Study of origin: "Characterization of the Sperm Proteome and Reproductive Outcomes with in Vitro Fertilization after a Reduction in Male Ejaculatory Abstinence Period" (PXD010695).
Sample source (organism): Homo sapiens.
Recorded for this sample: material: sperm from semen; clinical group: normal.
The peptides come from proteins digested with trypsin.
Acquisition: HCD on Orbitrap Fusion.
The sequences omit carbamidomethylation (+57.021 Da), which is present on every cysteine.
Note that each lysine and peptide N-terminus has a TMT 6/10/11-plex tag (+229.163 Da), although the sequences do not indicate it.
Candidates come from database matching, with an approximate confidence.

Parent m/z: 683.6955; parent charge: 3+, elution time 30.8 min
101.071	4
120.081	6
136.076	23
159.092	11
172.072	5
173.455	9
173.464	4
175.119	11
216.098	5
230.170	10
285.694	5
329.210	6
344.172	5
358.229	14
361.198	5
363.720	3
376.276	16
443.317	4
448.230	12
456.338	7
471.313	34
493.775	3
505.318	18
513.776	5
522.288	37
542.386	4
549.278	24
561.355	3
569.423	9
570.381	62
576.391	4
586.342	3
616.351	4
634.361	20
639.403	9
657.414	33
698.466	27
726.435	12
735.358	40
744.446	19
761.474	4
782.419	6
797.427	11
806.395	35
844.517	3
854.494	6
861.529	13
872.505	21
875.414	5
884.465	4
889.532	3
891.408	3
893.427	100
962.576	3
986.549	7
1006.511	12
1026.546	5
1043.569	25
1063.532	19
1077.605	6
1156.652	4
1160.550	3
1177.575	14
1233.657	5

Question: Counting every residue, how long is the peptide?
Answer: Residues: 16.

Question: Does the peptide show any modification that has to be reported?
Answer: No modification to report.

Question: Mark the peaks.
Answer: 101.07 imm Q, 159.09 imm W, 172.07 NG internal, 175.12 y_1, 216.10 SQ internal, 230.17 whole tag, 344.17 y_2-NH3, 358.23 b_1, 361.20 y_2, 443.32 a_2, 448.23 y_3, 471.31 b_2, 542.39 a_3, 549.28 y_4, 570.38 b_3, 639.40 b_4-H2O, 657.41 b_4, 726.44 b_5-H2O, 735.36 y_5, 744.45 b_5, 806.40 y_6, 854.49 b_6-H2O, 872.51 b_6, 875.41 y_7-H2O, 893.43 y_7, 986.55 b_7, 1006.51 y_8, 1026.55 b_8-NH3, 1043.57 b_8, 1063.53 y_9, 1156.65 b_9, 1160.55 y_10-NH3, 1177.58 y_10

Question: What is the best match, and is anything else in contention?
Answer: QIVSSQNGLSAWTSWR
Conf.: confident, 99%
Probably co-isolated: LLLEYTDSSYEEK (3+), giving 376.28 y_1, 456.34 b_2, 505.32 y_2, 569.42 b_3, 634.36 y_3, 698.47 b_4, 797.43 y_4, 861.53 b_5, 962.58 b_6, 1077.61 b_7